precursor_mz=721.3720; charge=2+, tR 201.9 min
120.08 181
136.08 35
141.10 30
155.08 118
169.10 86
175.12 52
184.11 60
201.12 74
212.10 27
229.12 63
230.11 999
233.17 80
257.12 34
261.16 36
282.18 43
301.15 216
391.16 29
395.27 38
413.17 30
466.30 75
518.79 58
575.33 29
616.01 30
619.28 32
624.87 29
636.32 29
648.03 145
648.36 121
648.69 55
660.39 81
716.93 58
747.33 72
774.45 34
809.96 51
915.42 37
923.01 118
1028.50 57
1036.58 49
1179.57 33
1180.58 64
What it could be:
* DLFDQQPALIAPGG (0.99)
Chemical formula: C65H100N16O21
Error: +3.2 ppm
Explained intensity: 67%
Backbone bonds with an ion: 7 of 13
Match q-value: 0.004
Observed mass: 1440.729 Da
Peptide ends: one end was not made by the enzyme
Residues the ladder does not order: D1-L2, F3-Q5, P7-A8, P12-G14
Annotated peaks: 120.08 immonium F, 141.10 int. PA-CO, 155.08 int. PG, 169.10 int. PA, 201.12 a2, 212.10 y3-H2O, 229.12 b2, 230.11 y3, 233.17 int. LF-CO, 257.12 int. QQ, 261.16 int. LF, 282.18 int. PAL, 301.15 y4, 391.16 int. FDQ, 395.27 int. PALI, 466.30 int. PALIA, 619.28 b5, 747.33 b6, 915.42 b8, 1028.50 b9

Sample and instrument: Cleaved with trypsin. MS2 spectra: HCD, acquired on Q Exactive.